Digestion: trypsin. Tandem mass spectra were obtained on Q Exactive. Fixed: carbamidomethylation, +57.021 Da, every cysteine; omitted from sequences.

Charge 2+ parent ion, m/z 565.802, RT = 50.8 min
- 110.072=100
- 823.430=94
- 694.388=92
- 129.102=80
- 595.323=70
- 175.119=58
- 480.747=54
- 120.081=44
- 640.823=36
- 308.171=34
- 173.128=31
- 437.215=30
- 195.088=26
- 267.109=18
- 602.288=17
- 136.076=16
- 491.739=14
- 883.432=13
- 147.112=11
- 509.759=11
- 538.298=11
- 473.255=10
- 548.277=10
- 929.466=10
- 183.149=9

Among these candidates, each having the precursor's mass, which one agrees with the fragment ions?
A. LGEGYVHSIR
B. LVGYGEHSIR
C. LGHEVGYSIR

Result: C, LGHEVGYSIR. Matched b and y ions: 2 for A, 1 for B and 8 for C.

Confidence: 99%
Labelled peaks: imm. H (110.072) | imm. Y (136.076) | y1 (175.119) | internal GH (195.088) | internal HE (267.109) | b3 (308.171) | b4 (437.215) | y8++ (480.747) | y4 (538.298) | y5 (595.323) | y6 (694.388) | y7 (823.430)